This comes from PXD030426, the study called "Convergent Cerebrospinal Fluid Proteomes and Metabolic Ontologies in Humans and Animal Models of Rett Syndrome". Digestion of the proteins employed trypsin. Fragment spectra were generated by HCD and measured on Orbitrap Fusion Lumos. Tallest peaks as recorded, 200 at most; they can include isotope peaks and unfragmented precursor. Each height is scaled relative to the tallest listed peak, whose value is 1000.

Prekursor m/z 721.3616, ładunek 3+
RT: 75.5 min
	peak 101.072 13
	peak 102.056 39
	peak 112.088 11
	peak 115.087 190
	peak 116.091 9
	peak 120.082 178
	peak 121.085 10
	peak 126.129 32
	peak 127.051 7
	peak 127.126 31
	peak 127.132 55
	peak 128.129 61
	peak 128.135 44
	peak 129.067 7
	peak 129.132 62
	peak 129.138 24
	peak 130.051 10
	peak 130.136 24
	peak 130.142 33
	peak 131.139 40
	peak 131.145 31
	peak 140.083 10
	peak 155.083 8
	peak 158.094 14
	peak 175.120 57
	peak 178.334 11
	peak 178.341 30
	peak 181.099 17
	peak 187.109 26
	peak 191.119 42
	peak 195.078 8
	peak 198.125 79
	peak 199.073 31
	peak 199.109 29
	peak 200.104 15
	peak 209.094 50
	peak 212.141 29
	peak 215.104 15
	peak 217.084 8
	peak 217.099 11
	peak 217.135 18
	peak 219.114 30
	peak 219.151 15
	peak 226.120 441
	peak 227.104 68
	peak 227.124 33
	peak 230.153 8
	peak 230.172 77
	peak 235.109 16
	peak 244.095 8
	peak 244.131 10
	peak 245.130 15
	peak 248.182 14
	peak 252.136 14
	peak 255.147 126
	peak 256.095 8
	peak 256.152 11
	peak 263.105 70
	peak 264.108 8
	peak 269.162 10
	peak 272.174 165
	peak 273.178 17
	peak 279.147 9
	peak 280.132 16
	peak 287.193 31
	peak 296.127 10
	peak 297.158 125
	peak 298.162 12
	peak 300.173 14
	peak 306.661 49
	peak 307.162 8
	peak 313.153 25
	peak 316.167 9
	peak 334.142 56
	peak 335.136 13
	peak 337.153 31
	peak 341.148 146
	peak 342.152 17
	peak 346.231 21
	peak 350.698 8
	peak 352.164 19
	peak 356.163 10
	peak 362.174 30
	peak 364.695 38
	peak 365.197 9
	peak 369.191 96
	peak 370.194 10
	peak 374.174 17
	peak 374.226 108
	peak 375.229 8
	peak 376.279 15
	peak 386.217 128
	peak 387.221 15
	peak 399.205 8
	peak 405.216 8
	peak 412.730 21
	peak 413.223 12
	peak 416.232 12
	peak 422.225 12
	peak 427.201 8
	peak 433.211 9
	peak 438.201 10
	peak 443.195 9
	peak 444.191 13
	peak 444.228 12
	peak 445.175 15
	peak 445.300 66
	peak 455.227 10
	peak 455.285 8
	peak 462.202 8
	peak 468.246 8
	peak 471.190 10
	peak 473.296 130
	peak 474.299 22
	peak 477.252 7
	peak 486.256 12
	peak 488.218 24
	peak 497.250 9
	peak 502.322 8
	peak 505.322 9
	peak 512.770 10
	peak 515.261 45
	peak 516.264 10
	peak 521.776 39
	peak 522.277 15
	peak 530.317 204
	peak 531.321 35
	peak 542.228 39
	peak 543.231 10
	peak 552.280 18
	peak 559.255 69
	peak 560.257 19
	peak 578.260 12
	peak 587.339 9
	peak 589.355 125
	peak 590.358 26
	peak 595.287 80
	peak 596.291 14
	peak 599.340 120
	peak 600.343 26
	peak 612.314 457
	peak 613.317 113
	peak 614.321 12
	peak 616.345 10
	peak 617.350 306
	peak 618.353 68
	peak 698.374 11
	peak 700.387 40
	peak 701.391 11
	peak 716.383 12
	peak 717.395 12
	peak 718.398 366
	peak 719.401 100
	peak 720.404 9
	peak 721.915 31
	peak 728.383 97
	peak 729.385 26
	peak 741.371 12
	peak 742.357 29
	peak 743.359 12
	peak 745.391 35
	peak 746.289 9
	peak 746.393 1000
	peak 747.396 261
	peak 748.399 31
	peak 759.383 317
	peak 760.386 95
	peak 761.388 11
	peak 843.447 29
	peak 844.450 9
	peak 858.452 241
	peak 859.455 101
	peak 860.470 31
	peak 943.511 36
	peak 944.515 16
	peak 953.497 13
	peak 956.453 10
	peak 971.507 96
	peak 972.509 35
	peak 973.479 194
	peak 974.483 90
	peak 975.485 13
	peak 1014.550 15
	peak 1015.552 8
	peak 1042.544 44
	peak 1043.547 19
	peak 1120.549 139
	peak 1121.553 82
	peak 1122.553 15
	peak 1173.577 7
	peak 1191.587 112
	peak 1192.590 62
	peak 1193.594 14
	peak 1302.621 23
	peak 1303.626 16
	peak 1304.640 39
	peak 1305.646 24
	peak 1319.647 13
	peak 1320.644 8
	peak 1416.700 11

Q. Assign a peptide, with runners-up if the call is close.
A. [+229.1629]-GSVGSEPQAFDVFPENPR
Estimated confidence: very high

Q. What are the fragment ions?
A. y1+ 175.120, y2+ 272.174, y3+ 386.217, y4+ 515.261, y5+ 612.314, y5++ 306.661, y6+ 759.383, y7+ 858.452, y8+ 973.479, y9+ 1120.549, y10+ 1191.587, y11+ 1319.647, y12+ 1416.700, b1+ 287.193, b2+ 374.226, b3+ 473.296, b4+ 530.317, b5+ 617.350, b6+ 746.393, b7+ 843.447, b8+ 971.507, b9+ 1042.544, b11+ 1304.640, y1-NH3+ 158.094, y2-NH3+ 255.147, y3-NH3+ 369.191, y4-H2O+ 497.250, y5-NH3+ 595.287, y6-H2O+ 741.371, y6-NH3+ 742.357, y8-NH3+ 956.453, y10-H2O+ 1173.577, y11-NH3+ 1302.621, b3-H2O+ 455.285, b5-H2O+ 599.340, b6-H2O+ 728.383, b8-H2O+ 953.497, a2+ 346.231, a3+ 445.300, a4+ 502.322, a5+ 589.355, a6+ 718.398, a8+ 943.511, a9+ 1014.550, int SV 187.109, int AF-CO 191.119, int PQ-CO 198.125, int SE-H2O 199.073, int EP-CO 199.109, int QA 200.104, int EP-H2O 209.094, int DV 215.104, int SE 217.084, int FP-CO 217.135, int AF 219.114, int PQ 226.120, int EP 227.104, int FD-CO 235.109, int EN 244.095, int SVG 244.131, int FP 245.130, int FD 263.105, int PQA 297.158, int AFD 334.142, int PEN 341.148, int FPE-H2O 356.163, int FDV 362.174, int FPE 374.174, int AFDV 433.211, int PENP 438.201, int PQAF 444.228, int QAFD 462.202, int FPEN 488.218, int PQAFD 559.255, imm. Q 101.072, imm. E 102.056, imm. R-NH3 112.088, imm. F 120.082, intact tag 230.172, reporter ion 126.129, reporter ion 127.126, reporter ion 127.132, reporter ion 128.129, reporter ion 128.135, reporter ion 129.132, reporter ion 129.138, reporter ion 130.136, reporter ion 130.142, reporter ion 131.139, reporter ion 131.145, imm. F isotope 121.085, int PQ isotope 227.124, y2-NH3+ isotope 256.152, int FD isotope 264.108, y2+ isotope 273.178, int PQA isotope 298.162, y5++ isotope 307.162, int PEN isotope 342.152, y3-NH3+ isotope 370.194, b2+ isotope 375.229, y3+ isotope 387.221, b3+ isotope 474.299, y4+ isotope 516.264, b4+ isotope 531.321, int PQAFD isotope 560.257, a5+ isotope 590.358, y5-NH3+ isotope 596.291, b5-H2O+ isotope 600.343, y5+ isotope 613.317, y5+ 2nd isotope 614.321, b5+ isotope 618.353, a6+ isotope 719.401, a6+ 2nd isotope 720.404, b6-H2O+ isotope 729.385, y6-NH3+ isotope 743.359, b6+ isotope 747.396, b6+ 2nd isotope 748.399, y6+ isotope 760.386, y6+ 2nd isotope 761.388, b7+ isotope 844.450, y7+ isotope 859.455, a8+ isotope 944.515, b8+ isotope 972.509, y8+ isotope 974.483, y8+ 2nd isotope 975.485, a9+ isotope 1015.552, b9+ isotope 1043.547, y9+ isotope 1121.553, y9+ 2nd isotope 1122.553, y10+ isotope 1192.590, y10+ 2nd isotope 1193.594, y11-NH3+ isotope 1303.626, b11+ isotope 1305.646, y11+ isotope 1320.644

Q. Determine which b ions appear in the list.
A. b1, b2, b3, b4, b5, b6, b7, b8, b9 and b11.

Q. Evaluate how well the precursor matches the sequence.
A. Calculated m/z 721.3620 implies an error of -0.6 ppm.